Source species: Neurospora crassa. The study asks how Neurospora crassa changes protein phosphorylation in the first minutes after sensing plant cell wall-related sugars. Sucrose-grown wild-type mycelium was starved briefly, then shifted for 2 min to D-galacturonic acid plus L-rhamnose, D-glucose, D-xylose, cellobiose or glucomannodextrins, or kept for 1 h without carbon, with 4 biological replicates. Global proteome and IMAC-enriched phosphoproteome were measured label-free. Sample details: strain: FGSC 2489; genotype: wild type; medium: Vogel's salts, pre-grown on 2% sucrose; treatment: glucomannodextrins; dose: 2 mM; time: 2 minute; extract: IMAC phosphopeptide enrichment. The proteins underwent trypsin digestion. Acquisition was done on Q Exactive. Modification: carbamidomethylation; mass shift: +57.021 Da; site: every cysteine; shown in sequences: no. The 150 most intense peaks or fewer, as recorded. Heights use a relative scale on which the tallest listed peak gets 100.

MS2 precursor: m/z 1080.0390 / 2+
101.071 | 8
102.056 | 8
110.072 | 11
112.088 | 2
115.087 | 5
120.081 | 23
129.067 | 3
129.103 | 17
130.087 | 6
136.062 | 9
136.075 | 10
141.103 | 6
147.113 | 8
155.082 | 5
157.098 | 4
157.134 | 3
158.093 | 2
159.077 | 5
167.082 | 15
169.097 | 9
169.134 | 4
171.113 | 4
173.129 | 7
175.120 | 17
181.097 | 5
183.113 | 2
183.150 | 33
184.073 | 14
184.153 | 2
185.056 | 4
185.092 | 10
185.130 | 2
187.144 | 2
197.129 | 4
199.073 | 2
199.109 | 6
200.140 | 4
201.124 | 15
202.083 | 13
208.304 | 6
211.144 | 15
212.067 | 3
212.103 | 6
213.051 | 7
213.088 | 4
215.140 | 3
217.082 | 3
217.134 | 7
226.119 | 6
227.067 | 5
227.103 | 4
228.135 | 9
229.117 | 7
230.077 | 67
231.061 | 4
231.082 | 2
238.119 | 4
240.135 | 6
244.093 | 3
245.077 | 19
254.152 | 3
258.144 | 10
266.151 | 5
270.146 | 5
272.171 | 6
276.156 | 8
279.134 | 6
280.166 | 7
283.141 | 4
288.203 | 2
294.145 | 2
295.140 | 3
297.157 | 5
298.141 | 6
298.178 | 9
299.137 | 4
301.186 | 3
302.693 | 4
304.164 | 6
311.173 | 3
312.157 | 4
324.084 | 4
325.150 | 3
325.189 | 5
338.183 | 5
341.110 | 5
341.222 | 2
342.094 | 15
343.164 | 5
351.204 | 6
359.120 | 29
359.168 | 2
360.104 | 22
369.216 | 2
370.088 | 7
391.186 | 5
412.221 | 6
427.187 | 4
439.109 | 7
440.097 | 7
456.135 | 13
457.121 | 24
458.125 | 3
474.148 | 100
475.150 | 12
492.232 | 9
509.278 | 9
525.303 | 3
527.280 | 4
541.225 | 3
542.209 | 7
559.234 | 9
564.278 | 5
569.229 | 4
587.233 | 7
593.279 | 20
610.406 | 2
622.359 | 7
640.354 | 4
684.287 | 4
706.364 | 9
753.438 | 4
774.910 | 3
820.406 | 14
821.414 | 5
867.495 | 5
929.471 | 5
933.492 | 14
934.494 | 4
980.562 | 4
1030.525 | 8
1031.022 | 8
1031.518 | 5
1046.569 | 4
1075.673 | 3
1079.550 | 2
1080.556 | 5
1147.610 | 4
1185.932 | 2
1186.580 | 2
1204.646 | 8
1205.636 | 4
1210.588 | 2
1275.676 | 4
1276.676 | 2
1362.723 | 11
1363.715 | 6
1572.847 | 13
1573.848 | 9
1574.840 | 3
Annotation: y1 = 147.113 | y2 = 276.156 | y3 = 391.186 | y4 = 492.232 | y5 = 593.279 | y6 = 706.364 | y7 = 820.406 | y8 = 933.492 | y9 = 1046.569 | y11 = 1204.646 | y12 = 1275.676 | y13 = 1362.723 | y15 = 1572.847 | b2 = 230.077 | b3 = 359.120 | b4 = 474.148 | b5 = 587.233 | b6 = 684.287 | y1-H2O = 129.103 | y1-NH3 = 130.087 | y2-H2O = 258.144 | b2-H2O = 212.067 | b2-NH3 = 213.051 | b3-H2O = 341.110 | b3-NH3 = 342.094 | b4-H2O = 456.135 | b4-NH3 = 457.121 | a2 = 202.083 | a5 = 559.234 | internal AG-CO = 101.071 | internal AG = 129.067 | internal SA = 159.077 | internal IS-CO = 173.129 | internal IS-H2O = 183.113 | internal IP-CO = 183.150 | internal TI-CO = 187.144 | internal TI-H2O = 197.129 | internal TD-H2O = 199.073 | internal LN-CO = 200.140 | internal IS = 201.124 | internal IP = 211.144 | internal TI = 215.140 | internal TD = 217.082 | internal DE-H2O = 227.067 | internal LN = 228.135 | internal DI = 229.117 | internal DE = 245.077 | internal PIS-H2O = 280.166 | internal PIS = 298.178 | internal ILN = 341.222 | internal DED = 360.104 | internal PISA = 369.216 | internal PISAGT = 527.280 | Imm-E = 102.056 | internal IP-CO isotope = 184.153 | b2 isotope = 231.082 | b4-NH3 isotope = 458.125 | b4 isotope = 475.150 | y7 isotope = 821.414 | y8 isotope = 934.494 | y12 isotope = 1276.676 | y13 isotope = 1363.715 | y15 isotope = 1573.848 | y15 2nd isotope = 1574.840
Best hit: NDEDIPISAGTILNITTDEK
Match probability: 99%
Mods: none; Chemical formula: C91H151N23O37; Explained intensity: 60%; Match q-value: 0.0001; Protein: Pyruvate kinase (ace-8, Q7RVA8); Neutral mass: 2158.063 Da